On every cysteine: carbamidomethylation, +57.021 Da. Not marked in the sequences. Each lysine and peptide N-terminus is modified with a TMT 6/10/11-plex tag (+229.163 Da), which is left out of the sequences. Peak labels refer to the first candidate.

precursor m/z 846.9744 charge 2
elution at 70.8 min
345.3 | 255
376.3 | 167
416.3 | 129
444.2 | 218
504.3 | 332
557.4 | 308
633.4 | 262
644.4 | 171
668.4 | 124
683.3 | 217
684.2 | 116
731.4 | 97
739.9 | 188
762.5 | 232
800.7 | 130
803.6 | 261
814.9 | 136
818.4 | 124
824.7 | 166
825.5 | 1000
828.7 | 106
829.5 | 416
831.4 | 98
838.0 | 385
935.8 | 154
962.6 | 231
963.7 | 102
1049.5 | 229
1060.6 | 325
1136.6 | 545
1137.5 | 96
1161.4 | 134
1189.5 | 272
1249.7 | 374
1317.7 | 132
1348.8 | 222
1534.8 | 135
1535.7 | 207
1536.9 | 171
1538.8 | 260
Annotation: y1 376.3 | y2 504.3 | y3 633.4 | y4 762.5 | y6 962.6 | y7 1049.5 | y8 1136.6 | y9 1249.7 | y10 1348.8 | b1 345.3 | b2 444.2 | b3 557.4 | b4 644.4 | b5 731.4 | b6 818.4 | b8 1060.6 | b9 1189.5 | b10 1317.7 | a2 416.3 | precursor-H2O²⁺ 838.0 | y6 iso1 963.7 | y8 iso1 1137.5
First choice: DVLSSSLEEQK
Certainty: 0.99
Elemental formula: C67[13C]8H127N15[15N]2O26
Theoretical neutral mass: 1691.9347 Da
Mass error: -0.3 ppm
Intensity explained: 56%
Protein match: Thyroid receptor-interacting protein 11 (TRIP11, Q15643)
Observed mass: 1691.934 Da

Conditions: The sample was sourced from Homo sapiens. Experimental condition: fraction: 18. The protease used was trypsin. The peptide ions were fragmented by CID; the mass spectrometer was Orbitrap Fusion Lumos. Fragments were measured at unit resolution, so match them within 0.5 m/z.